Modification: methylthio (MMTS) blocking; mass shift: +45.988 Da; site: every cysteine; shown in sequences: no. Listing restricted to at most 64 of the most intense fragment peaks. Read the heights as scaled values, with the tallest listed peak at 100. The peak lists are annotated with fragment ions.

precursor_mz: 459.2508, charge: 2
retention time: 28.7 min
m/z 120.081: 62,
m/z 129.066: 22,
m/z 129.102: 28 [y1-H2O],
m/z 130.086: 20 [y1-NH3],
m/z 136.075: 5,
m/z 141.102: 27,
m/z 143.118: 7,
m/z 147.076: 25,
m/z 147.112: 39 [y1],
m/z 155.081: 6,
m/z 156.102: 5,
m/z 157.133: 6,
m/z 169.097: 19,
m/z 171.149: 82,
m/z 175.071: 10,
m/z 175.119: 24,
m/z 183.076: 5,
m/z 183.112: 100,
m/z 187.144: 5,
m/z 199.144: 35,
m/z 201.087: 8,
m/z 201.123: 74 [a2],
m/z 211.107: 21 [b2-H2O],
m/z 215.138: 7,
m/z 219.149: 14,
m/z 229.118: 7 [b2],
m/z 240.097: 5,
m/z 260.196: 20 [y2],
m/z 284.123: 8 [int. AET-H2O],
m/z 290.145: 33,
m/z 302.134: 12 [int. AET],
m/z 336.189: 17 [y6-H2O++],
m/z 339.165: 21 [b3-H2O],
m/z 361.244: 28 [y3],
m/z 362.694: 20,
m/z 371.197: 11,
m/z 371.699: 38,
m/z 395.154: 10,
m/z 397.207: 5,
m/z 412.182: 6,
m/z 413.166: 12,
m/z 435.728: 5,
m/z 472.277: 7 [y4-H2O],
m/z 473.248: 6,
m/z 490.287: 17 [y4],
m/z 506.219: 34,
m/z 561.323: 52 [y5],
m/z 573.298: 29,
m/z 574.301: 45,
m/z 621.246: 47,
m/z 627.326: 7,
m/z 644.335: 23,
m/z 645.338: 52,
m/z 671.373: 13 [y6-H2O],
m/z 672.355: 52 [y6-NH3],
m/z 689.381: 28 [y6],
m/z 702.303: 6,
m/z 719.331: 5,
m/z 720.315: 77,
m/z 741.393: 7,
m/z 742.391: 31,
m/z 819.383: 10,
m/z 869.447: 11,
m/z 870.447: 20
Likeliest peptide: EVQAETLK
How sure: 99%
Other contenders: none in contention
Theoretical neutral mass: 916.4866 Da
Precursor error: +0.5 ppm
Matched intensity: 31%
Bond coverage: 6 of 7
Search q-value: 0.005
Source protein: Uncharacterized protein (AXG93_4625s1090, A0A176VU92)
Position in protein: 157-164
Neutral mass: 916.487 Da

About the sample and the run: Organism(s): Marchantia polymorpha. The protease used was trypsin. Recorded with HCD fragmentation (instrument: Orbitrap Exploris 480).